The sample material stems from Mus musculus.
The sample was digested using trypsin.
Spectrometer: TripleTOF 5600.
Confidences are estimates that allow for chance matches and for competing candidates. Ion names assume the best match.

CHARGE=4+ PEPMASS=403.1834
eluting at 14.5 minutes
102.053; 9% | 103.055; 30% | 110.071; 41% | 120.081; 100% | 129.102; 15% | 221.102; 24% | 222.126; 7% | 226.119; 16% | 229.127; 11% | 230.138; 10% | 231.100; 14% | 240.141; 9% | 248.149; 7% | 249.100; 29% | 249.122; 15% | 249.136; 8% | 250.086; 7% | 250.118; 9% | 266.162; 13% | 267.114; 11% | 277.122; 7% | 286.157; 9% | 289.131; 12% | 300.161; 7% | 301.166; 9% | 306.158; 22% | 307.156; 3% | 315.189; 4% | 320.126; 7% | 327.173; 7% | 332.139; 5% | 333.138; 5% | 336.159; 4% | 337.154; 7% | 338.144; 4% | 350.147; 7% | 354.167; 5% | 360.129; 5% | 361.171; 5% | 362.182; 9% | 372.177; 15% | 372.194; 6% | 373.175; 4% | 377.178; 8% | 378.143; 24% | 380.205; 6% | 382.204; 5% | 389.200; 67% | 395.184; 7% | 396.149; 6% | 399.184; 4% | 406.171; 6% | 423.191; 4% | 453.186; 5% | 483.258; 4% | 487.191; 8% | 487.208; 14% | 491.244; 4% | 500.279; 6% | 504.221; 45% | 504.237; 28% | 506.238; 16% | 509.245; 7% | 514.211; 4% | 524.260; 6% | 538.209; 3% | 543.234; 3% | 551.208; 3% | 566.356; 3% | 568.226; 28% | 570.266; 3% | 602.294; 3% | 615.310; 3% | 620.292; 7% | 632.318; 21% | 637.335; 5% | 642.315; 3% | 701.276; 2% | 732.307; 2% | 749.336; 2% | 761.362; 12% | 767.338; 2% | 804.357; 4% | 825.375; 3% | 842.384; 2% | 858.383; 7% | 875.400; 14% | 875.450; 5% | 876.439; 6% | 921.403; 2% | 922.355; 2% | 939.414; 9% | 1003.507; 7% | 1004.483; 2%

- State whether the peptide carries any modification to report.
  Yes, oxidation on M10.

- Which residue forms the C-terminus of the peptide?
  R (arginine).

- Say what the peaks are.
  306.158 = y2; 453.186 = y3; 568.226 = y4; 825.375 = y6; 939.414 = y7; 277.122 = b2; 406.171 = b3; 543.234 = b4; 336.159 = b5^2; 289.131 = y2-NH3; 389.200 = y3-CH4SO; 551.208 = y4-NH3; 761.362 = y6-CH4SO; 921.403 = y7-H2O; 1003.507 = y8-CH4SO; 767.338 = b6-H2O; 570.266 = b9-H2O^2; 249.122 = a2; 373.175 = internal-EKD; 380.205 = internal-HKN; 110.071 = imm(H); 120.081 = imm(F)

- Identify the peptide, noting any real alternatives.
  FEEHKNEKDM[Oxidation]MR
Estimated confidence: fairly high, 85%
Lower-ranked matches: FEEHKNEKDMM[Oxidation]R, very low, 10%